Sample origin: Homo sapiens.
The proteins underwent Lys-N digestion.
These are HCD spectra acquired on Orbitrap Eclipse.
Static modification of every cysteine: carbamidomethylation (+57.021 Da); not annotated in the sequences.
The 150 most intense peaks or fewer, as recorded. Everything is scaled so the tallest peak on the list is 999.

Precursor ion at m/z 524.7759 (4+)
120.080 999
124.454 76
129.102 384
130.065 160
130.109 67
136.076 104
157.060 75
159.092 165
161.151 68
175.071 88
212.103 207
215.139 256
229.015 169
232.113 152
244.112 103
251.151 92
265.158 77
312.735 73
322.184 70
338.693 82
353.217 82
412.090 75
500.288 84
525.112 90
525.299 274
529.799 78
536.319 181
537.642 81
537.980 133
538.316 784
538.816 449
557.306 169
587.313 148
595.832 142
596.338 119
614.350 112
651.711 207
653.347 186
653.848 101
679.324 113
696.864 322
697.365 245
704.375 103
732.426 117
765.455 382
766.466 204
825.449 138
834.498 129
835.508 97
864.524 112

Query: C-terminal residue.
Phenylalanine, written F.

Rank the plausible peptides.
* KELWFSDDPNVTKTLRF | high

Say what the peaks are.
y2	322.184
y4	536.319
y6	765.455
y7	864.524
y9++	538.316
y10++	595.832
y11++	653.347
y12++	696.864
b4	557.306
b5	704.375
y9-NH3++	529.799
y10-NH3++	587.313
b3-H2O	353.217
int. PN	212.103
int. TL	215.139
F immonium	120.080
W immonium	159.092
y9++ iso1	538.816
y10++ iso1	596.338
y11++ iso1	653.848
y12++ iso1	697.365

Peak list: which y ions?
y2, y4, y6, y7, y9, y10, y11 and y12.